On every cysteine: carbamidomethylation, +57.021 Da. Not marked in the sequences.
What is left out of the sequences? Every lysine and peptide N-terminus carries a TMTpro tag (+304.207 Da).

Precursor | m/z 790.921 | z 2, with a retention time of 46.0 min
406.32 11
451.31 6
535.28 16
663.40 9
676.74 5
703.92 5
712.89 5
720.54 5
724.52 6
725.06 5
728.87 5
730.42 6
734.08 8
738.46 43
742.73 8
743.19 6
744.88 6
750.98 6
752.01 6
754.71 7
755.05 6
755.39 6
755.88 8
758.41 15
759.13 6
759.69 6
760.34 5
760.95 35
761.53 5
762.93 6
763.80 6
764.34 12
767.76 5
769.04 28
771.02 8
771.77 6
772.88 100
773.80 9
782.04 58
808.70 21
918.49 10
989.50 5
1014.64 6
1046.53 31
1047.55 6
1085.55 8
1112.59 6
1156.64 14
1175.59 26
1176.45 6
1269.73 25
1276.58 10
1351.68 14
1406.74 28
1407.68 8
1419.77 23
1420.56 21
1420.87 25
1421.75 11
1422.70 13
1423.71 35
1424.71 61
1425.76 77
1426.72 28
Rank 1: TEGASTYAALHR - very strong
Mods: only the fixed ones; Monoisotopic mass: 1579.8279 Da; Bond coverage: 10 of 11; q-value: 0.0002; Taxon: Streptomyces formicae; Observed mass: 1579.827 Da; Residues whose order the peaks leave open: S5-T6
Marked peaks: 406.32 b1, 535.28 b2, 663.40 b4, 703.92 b11 2+, 730.42 y6, 782.04 parent-H2O 2+, 918.49 y8, 989.50 y9, 1014.64 b7, 1046.53 y10, 1047.55 y10 13C, 1085.55 b8, 1156.64 b9, 1175.59 y11, 1176.45 y11 13C, 1269.73 b10, 1406.74 b11, 1407.68 b11 13C

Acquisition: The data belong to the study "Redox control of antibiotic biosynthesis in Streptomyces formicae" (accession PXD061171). The sample originates from Streptomyces formicae. Peptides were produced with trypsin as the protease. Measured on Orbitrap Eclipse (CID). Fragment m/z values are accurate only to about 0.5.